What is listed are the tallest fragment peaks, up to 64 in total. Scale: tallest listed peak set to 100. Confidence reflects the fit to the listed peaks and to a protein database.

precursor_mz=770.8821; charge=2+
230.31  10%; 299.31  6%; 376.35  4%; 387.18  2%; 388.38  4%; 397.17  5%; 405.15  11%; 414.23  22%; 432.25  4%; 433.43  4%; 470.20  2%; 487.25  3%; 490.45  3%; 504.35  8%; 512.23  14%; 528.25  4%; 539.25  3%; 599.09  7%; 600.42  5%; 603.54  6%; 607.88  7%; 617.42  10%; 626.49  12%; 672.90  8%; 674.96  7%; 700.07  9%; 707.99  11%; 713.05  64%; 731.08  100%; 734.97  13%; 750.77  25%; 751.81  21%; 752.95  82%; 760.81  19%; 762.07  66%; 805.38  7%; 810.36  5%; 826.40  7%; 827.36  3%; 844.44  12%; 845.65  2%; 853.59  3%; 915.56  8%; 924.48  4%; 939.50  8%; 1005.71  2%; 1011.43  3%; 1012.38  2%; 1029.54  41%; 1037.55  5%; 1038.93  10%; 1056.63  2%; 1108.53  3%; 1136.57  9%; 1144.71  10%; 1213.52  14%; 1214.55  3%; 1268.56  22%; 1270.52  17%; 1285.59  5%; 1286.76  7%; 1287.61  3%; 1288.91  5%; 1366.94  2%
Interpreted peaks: 405.15 = y3 | 504.35 = y4 | 617.42 = y5 | 731.08 = y6 | 844.44 = y7 | 915.56 = y8 | 1029.54 = y9 | 1144.71 = y10 | 397.17 = b1 | 512.23 = b2 | 626.49 = b3 | 810.36 = b5 | 924.48 = b6 | 1037.55 = b7 | 1136.57 = b8 | 387.18 = y3-H2O | 487.25 = y4-NH3 | 600.42 = y5-NH3 | 414.23 = b2-H3PO4 | 528.25 = b3-H3PO4 | 826.40 = b6-H3PO4 | 939.50 = b7-H3PO4 | 1268.56 = b10-H3PO4 | 1108.53 = a8 | 762.07 = precursor-H2O++ | 827.36 = b6-H3PO4 M+1
Match: [TMT6plex]-S[Phospho]DNALNLVTER [99%]
Modifications: a TMT 6/10/11-plex tag on the N-terminus and phosphorylation on S1
Calculated mass: 1539.7497 Da
Matched intensity: 50%
Source protein: Prickle-like protein 1 (PRICKLE1, Q96MT3)
Residues: 683-693
Protein's organism: Homo sapiens
Precursor neutral mass: 1539.750 Da
Residues whose order the peaks leave open: T9-R11

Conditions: In terms of species, the sample is from Homo sapiens. Recorded for this sample: strain: ALL-5 primary acute lymphoblastic leukemia cells; material: cells (G1 phase, elutriated); health: acute lymphoblastic leukemia; medium: Iscove's Modified Dulbecco's Medium with supplements; extract: phosphopeptide enriched (TiO2 and Fe-NTA). For digestion, trypsin was used. Mass spectrometer: Orbitrap Fusion Lumos. Fragments were measured at unit resolution, so match them within 0.5 m/z.